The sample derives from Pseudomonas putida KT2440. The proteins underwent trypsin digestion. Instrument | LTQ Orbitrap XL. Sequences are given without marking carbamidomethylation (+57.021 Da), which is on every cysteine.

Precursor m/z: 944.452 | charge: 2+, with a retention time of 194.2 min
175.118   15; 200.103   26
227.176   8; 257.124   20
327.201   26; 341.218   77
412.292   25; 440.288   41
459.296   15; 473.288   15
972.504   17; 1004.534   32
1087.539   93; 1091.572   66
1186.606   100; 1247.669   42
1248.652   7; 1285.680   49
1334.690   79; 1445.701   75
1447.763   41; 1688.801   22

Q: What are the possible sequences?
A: AQGWCVVDQELEQGLR 99%

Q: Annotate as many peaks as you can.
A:
1186.606	y(10)
1087.539	y(9)
1445.701	y(12)
1285.680	y(11)
200.103	b(2)
1688.801	y(14)
257.124	b(3)
972.504	y(8)
473.288	y(4)
175.118	y(1)
Likely also present: LLNVLSGVSPDYAVIAQK, charge 2, m/z 944.03; its peaks: b(2) 227.176, b(3) 341.218, b(4) 440.288, y(9) 1004.534, y(10) 1091.572, y(12) 1247.669, y(13) 1334.690